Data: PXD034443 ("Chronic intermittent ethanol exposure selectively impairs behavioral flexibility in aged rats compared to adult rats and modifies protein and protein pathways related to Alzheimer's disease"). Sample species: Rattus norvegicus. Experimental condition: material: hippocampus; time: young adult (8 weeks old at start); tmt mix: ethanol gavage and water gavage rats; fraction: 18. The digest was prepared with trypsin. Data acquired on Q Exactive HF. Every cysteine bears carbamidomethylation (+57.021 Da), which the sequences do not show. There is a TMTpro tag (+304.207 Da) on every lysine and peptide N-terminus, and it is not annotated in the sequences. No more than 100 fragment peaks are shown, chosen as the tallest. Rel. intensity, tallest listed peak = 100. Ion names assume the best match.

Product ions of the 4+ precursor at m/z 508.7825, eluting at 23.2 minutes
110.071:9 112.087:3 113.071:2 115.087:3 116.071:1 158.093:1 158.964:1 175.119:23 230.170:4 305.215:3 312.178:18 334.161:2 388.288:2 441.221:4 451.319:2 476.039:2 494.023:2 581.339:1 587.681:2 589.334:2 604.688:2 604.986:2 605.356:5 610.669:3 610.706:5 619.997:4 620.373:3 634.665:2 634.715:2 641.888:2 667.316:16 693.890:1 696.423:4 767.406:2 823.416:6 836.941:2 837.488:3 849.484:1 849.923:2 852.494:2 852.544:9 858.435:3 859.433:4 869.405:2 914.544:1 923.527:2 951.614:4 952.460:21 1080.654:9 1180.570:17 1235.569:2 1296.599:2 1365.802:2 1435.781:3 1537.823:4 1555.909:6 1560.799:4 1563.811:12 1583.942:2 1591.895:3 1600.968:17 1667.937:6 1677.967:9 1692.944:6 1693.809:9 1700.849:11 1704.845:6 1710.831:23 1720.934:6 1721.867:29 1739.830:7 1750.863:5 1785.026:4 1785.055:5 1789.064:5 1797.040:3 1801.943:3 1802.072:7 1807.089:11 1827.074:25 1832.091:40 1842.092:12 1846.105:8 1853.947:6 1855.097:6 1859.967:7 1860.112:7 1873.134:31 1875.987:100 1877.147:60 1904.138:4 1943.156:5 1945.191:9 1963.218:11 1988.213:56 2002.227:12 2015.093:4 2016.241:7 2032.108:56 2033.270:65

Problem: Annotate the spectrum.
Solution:
imm(H)	110.071
imm(R-NH3)	112.087
y1-NH3+	158.093
y1+	175.119
cleaved tag	305.215
y2+	312.178
y5++	334.161
y3+	441.221
b5++	605.356
b10+++	619.997
y5+	667.316
y6+	823.416
b2+	852.544
b3+	951.614
y7+	952.460
b4+	1080.654
y9+	1180.570
b6+	1365.802
b8+	1591.895
a9+	1692.944
b9+	1720.934
prec+	2032.108

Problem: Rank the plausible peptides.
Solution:
1. KDVEERPEEHR, probability 0.99

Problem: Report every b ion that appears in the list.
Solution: b2, b3, b4, b5, b6, b8, b9 and b10.

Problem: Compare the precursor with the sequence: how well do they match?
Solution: The calculated m/z comes out at 508.7821, for an error of +0.7 ppm.